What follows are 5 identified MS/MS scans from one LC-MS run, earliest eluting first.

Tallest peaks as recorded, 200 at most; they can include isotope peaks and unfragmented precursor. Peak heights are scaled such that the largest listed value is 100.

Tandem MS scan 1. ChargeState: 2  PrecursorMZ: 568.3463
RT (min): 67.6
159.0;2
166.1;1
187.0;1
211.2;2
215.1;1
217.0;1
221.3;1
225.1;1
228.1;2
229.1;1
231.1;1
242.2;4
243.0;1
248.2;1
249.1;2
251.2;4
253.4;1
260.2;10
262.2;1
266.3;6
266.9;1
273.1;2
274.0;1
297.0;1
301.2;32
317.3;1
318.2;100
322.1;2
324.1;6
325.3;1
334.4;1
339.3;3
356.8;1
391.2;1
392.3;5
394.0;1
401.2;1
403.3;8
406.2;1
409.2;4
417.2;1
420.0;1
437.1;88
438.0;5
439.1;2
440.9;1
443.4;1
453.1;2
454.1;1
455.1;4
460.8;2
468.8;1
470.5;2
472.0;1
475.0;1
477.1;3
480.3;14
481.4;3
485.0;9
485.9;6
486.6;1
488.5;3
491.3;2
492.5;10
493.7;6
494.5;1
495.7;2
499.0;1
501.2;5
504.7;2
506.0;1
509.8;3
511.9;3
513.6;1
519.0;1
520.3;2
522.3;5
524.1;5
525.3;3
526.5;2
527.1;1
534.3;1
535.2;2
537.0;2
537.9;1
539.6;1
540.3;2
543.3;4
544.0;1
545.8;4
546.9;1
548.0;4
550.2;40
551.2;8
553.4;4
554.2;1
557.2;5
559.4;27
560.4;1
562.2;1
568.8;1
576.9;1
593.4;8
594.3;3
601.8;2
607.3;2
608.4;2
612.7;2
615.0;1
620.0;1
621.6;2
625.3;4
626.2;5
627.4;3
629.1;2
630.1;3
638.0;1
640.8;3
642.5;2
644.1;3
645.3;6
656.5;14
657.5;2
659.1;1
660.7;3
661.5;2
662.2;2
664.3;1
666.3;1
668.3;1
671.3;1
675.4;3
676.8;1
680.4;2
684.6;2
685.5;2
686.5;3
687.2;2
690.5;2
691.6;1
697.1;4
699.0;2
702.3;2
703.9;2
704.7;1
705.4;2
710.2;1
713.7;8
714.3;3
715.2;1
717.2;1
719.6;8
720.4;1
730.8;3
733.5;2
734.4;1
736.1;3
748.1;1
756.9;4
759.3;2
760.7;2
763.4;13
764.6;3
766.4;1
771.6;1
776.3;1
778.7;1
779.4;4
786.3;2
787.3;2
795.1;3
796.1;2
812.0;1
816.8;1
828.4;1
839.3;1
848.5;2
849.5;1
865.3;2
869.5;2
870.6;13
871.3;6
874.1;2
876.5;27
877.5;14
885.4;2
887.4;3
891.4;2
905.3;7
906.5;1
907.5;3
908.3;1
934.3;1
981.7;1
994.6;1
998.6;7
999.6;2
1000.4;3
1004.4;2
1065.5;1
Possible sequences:
1. HQVDIGLIKL: 0.99
Calculated mass: 1134.6761 Da; Explained intensity: 20%
Fragment assignments:
y(2)	260.2
y(5)	543.3
y(6)	656.5
y(8)	870.6
y(9)	998.6
b(4)	480.3
b(5)	593.4
b(7)	763.4
b(8)	876.5
y(2)-H2O	242.2
b(2)-NH3	249.1
a(8)	848.5
parent-H2O++	559.4
b(4) 13C	481.4
b(5) 13C	594.3
y(6) 13C	657.5
b(7) 13C	764.6
b(8) 13C	877.5
y(9) 13C	999.6

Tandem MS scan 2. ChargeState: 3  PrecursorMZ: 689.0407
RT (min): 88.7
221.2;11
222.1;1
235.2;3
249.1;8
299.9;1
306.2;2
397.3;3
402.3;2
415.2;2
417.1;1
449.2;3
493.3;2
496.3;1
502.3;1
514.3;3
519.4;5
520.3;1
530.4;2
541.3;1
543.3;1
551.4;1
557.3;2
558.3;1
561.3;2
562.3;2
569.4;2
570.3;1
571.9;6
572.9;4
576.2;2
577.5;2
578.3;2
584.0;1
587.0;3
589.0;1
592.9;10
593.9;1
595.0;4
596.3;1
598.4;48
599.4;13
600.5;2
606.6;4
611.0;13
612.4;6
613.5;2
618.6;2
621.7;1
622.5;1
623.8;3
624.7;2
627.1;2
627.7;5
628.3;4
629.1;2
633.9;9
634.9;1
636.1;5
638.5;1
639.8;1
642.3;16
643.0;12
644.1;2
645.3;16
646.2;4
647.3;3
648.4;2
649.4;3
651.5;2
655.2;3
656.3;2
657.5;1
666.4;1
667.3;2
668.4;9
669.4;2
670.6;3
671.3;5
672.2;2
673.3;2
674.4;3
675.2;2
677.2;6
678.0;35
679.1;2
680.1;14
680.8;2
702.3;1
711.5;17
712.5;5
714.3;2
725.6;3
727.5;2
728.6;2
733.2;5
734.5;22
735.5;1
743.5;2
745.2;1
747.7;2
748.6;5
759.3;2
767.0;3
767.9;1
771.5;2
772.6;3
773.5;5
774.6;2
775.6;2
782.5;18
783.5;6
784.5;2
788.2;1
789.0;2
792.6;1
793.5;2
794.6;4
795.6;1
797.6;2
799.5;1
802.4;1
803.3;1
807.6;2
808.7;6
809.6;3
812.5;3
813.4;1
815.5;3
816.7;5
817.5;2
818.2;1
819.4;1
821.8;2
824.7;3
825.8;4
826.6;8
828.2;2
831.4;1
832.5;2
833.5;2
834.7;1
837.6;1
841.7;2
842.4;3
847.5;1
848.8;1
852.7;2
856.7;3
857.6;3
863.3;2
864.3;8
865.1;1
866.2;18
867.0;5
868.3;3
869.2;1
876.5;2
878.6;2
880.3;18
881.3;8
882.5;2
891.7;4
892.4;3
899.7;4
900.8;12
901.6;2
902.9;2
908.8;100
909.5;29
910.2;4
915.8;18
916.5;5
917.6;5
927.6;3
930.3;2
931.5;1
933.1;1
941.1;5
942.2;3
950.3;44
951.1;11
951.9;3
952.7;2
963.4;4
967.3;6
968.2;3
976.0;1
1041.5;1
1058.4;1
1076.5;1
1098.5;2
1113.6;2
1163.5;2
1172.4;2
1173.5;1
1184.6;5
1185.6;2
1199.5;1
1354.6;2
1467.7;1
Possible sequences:
1. AQGQQVTVDGEAVALPVAVGR: 0.90
Calculated mass: 2064.0964 Da; Explained intensity: 32%
Fragment assignments:
y(6)	598.4
y(7)	711.5
y(8)	782.5
b(6)	612.4
b(8)	812.5
b(11)	1113.6
b(12)	1184.6
b(12)++	592.9
b(13)++	642.3
b(14)++	678.0
b(15)++	734.5
b(19)-H2O++	908.8
y(6) 13C	599.4
b(6) 13C	613.5
y(7) 13C	712.5
y(8) 13C	783.5
b(8) 13C	813.4
b(12) 13C	1185.6

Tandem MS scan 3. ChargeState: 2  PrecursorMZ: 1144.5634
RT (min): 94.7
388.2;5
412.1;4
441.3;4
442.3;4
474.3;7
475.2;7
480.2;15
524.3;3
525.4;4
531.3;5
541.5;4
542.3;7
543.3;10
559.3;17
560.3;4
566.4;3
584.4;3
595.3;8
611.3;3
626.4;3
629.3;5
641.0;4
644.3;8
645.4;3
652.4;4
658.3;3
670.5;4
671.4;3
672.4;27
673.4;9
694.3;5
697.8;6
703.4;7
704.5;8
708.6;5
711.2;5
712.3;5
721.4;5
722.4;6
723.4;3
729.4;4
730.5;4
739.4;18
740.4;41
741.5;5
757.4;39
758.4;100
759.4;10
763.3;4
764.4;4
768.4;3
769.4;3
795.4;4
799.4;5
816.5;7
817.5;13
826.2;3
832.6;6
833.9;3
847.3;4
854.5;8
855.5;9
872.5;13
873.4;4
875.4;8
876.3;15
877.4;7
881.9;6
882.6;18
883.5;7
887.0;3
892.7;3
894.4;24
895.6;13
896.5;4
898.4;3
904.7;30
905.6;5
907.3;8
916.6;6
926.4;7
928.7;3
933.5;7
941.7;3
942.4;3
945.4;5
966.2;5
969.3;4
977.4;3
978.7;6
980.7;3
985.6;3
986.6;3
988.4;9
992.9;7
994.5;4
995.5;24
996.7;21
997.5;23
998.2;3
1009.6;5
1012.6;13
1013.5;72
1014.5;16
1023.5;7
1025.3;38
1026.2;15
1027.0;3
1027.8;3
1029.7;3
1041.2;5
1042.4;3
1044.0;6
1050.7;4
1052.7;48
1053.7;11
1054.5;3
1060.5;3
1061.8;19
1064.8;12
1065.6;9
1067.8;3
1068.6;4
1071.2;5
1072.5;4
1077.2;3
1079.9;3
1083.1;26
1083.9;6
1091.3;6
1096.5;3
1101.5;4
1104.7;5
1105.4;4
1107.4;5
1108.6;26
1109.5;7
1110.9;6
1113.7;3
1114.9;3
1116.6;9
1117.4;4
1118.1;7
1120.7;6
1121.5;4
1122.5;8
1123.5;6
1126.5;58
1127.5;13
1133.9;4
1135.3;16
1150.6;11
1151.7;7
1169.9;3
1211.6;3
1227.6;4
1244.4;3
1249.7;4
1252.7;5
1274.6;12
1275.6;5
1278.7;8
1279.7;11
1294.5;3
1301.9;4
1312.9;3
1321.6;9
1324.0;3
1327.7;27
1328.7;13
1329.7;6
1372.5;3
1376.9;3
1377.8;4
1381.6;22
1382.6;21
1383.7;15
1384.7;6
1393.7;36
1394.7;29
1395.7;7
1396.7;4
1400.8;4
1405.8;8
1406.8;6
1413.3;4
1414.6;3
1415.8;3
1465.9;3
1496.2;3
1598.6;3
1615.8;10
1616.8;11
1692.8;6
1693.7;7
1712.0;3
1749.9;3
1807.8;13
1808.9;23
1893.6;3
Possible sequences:
1. RSVSELPIMHQDWLN(+0.98)GKEF at M+1: 0.85
2. RSVSELPIMHQ(+0.98)DWLN(+0.98)GKEF: 0.05
Calculated mass: 2286.1103 Da; Explained intensity: 30%
Fragment assignments for the first candidate:
y(4)	480.2
y(5)	595.3
y(7)	894.4
y(10)	1274.6
y(13)	1615.8
b(5)	559.3
b(6)	672.4
b(7)	769.4
b(8)	882.6
b(9)	1013.5
b(10)	1150.6
b(11)	1278.7
b(12)	1393.7
b(14)	1692.8
b(15)	1807.8
b(15)++	904.7
b(18)++	1061.8
b(5)-NH3	542.3
b(9)-H2O	995.5
b(18)-H2O++	1052.7
a(5)	531.3
a(8)	854.5
parent-H2O++	1135.3
b(5) 13C	560.3
b(6) 13C	673.4
b(8) 13C	883.5
y(7) 13C	895.6
b(9) 13C	1014.5
b(10) 13C	1151.7
y(10) 13C	1275.6
b(12) 13C	1394.7
y(13) 13C	1616.8
b(14) 13C	1693.7

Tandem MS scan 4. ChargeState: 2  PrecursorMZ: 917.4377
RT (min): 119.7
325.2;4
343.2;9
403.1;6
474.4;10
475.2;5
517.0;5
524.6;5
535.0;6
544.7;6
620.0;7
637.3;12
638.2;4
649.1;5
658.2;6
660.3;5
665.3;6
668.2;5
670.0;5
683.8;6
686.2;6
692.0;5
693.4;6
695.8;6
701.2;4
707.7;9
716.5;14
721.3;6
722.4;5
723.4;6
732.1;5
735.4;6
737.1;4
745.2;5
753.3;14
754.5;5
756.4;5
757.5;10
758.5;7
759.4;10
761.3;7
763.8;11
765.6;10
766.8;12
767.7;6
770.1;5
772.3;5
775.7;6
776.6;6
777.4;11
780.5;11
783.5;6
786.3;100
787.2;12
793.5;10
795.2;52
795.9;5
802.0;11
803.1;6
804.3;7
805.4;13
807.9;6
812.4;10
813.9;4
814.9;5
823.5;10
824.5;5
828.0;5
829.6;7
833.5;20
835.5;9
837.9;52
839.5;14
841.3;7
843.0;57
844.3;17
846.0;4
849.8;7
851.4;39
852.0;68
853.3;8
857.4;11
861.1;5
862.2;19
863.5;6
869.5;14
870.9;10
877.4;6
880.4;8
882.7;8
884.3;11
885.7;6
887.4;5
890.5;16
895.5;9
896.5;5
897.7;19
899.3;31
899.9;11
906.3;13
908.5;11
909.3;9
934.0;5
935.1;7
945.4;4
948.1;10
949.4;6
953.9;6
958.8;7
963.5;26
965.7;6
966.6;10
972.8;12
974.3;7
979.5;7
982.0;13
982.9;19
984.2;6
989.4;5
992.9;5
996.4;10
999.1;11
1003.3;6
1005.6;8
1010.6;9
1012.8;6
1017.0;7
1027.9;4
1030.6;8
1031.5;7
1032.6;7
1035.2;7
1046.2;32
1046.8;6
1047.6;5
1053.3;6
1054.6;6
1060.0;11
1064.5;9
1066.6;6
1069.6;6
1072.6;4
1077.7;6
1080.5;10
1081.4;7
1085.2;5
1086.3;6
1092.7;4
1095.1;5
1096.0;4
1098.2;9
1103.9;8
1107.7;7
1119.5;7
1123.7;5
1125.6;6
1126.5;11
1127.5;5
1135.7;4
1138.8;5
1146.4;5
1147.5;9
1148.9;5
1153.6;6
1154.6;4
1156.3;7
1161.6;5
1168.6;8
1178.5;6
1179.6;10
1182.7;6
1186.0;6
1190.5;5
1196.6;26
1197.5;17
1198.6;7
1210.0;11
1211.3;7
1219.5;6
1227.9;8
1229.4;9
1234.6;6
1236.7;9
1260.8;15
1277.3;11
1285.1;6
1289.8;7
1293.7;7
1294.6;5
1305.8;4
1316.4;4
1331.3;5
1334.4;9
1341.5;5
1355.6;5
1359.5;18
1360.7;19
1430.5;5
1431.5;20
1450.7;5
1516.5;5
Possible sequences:
1. AVHDLEEDTWYATGIL at M+1: 0.99
Calculated mass: 1831.8628 Da; Explained intensity: 13%
Fragment assignments:
y(5)	474.4
y(6)	637.3
y(7)	823.5
y(10)	1168.6
b(6)	665.3
b(9)	1010.6
b(10)	1196.6
b(11)	1359.5
b(14)++	795.2
b(15)++	851.4
y(7)-H2O	805.4
b(10)-H2O	1178.5
y(6) 13C	638.2
y(7) 13C	824.5
b(10) 13C	1197.5
b(11) 13C	1360.7

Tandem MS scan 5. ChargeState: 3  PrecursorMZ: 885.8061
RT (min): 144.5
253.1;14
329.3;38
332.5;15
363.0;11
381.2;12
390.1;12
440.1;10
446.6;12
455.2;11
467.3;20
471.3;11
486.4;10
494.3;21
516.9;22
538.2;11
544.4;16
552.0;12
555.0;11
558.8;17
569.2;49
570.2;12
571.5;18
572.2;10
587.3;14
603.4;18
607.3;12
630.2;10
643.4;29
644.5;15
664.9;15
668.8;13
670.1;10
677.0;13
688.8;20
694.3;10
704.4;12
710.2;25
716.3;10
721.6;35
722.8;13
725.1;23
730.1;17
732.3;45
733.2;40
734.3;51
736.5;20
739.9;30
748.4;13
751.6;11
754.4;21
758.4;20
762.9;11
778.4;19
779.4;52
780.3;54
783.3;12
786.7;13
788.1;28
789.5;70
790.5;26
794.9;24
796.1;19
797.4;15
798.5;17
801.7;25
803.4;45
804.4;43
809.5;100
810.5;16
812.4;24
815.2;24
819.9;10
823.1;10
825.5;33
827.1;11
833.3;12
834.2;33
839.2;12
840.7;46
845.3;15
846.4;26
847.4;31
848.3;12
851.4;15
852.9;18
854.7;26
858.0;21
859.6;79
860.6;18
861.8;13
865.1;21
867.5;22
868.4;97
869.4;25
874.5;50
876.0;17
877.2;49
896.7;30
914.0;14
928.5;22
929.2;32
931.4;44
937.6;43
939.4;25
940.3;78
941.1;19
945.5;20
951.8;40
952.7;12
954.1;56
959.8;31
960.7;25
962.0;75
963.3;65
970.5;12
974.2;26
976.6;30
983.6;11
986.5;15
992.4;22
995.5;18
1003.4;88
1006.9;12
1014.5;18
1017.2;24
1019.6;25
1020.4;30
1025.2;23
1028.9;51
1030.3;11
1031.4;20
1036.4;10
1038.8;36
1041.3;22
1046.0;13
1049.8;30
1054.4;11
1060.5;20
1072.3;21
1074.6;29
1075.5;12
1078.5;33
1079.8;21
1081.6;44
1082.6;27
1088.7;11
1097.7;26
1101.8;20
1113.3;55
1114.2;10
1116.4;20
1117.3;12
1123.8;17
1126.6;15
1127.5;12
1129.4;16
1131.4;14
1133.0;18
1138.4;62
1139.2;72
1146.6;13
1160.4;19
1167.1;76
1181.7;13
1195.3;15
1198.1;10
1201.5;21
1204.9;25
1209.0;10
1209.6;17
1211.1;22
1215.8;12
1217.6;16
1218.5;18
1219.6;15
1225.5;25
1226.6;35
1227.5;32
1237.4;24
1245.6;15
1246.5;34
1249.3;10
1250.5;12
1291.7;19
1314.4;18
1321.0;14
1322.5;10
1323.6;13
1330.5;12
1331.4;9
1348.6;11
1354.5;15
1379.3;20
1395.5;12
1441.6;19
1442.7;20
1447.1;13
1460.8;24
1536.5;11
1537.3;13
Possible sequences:
1. KLPPNVVEESARASVSVLGDILGSAM(+15.99): 0.90
Calculated mass: 2654.3949 Da; Explained intensity: 11%
Fragment assignments:
y(4)	381.2
y(5)	494.3
y(6)	607.3
y(8)	779.4
y(11)	1078.5
y(17)++	825.5
b(7)	748.4
b(14)++	739.9
b(15)++	789.5
b(20)++	1025.2
b(21)++	1081.6
b(21)+++	721.6
b(22)++	1138.4
b(23)++	1167.1

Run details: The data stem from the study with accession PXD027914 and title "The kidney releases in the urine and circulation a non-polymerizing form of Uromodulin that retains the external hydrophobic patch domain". Species of origin: Homo sapiens. Immunoprecipitation with anti-THP+EHP antibody; urea denaturation, TCEP reduction, chloroacetamide alkylation, PNGase F deglycosylation, trypsin/LysC or chymotrypsin digestion, C18 cleanup; Orbitrap Fusion Lumos (CID or EThcD) or Exploris 480 with FAIMS. Proteolysis: chymotrypsin. Fragmentation mode: CID. Fragment masses are of low resolution, good to about 0.5 m/z.